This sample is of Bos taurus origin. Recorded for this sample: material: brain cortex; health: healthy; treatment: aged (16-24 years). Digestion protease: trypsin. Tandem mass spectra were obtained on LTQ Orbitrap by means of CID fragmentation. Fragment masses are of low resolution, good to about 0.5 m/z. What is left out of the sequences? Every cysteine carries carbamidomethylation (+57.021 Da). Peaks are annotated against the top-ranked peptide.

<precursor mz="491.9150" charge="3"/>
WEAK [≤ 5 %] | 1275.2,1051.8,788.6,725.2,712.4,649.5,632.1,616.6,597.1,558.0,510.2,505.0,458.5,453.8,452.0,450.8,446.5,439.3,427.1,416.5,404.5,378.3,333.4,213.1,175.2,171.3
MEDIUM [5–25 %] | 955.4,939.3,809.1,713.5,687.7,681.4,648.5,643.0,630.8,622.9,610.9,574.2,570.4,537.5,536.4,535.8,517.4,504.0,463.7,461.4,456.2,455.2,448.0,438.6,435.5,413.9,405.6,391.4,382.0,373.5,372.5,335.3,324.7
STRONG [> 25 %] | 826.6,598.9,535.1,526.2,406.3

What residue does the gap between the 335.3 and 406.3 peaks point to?
The peaks are 71.0 apart, matching alanine (A) with residue mass 71.0.

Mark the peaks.
175.2 (y1) | 324.7 (y5²⁺) | 335.3 (y2) | 382.0 (y6²⁺) | 406.3 (y3) | 413.9 (b8²⁺) | 455.2 (y7²⁺) | 461.4 (b9-H2O²⁺) | 526.2 (b10-H2O²⁺ or b10-NH3²⁺) | 535.1 (b10²⁺ or y4) | 570.4 (b11²⁺) | 648.5 (y5) | 649.5 (y5 13C) | 712.4 (b7) | 826.6 (b8)

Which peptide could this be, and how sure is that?
ILHSGGFNLEACR
Reliability: very strong, 99%
Runners-up: -

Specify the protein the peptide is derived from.
G protein subunit alpha z (GNAZ, A0A3Q1MM27), residues 55 to 67 (not unique: other genes encoding it, 1).

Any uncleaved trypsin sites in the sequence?
Missed sites: 0.